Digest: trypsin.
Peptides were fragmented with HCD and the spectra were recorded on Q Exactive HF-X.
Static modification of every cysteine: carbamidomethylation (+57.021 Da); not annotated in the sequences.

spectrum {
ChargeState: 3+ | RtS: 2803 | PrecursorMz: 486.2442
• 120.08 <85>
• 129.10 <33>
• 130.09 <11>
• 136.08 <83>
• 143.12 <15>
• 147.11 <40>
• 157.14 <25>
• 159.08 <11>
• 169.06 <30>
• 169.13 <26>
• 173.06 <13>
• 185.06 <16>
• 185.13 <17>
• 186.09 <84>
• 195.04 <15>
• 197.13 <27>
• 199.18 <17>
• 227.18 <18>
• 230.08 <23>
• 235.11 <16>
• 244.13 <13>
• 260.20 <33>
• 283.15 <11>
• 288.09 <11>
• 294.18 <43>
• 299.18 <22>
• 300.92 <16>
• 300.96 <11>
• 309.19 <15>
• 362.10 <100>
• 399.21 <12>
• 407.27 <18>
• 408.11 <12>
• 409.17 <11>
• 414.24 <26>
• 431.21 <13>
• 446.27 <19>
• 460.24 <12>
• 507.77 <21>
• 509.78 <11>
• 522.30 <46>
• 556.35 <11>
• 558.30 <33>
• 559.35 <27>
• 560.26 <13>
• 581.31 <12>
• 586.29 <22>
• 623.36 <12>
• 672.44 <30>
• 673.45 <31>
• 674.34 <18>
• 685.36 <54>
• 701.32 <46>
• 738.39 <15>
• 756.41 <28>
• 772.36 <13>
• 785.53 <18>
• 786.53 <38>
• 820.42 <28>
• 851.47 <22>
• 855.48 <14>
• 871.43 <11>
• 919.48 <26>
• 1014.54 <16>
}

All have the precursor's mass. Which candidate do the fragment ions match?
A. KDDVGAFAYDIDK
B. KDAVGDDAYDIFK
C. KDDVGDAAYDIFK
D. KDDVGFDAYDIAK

KDAVGDDAYDIFK, candidate B. Matched ions (b and y): 4 for A, 12 for B, 9 for C and 3 for D.

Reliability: high, 99%
Assignments: {"147.11": "y1 +K", "294.18": "y2 +F", "407.27": "y3 +I", "522.30": "y4 +D", "685.36": "y5 +Y", "756.41": "y6 +A", "871.43": "y7 +D", "244.13": "b2 +KD", "414.24": "b4 +AV", "586.29": "b6 +GD", "701.32": "b7 +D", "772.36": "b8 +A", "129.10": "y1-H2O", "130.09": "y1-NH3", "738.39": "y6-H2O", "288.09": "internal GDD", "120.08": "imm F", "136.08": "imm Y"}
Likely interfering peptide: GQIIIGELK (2+, m/z 485.81): b2 186.09, y2 260.20, b3 299.18, y4 446.27, y5 559.35, y6 672.44, y7 785.53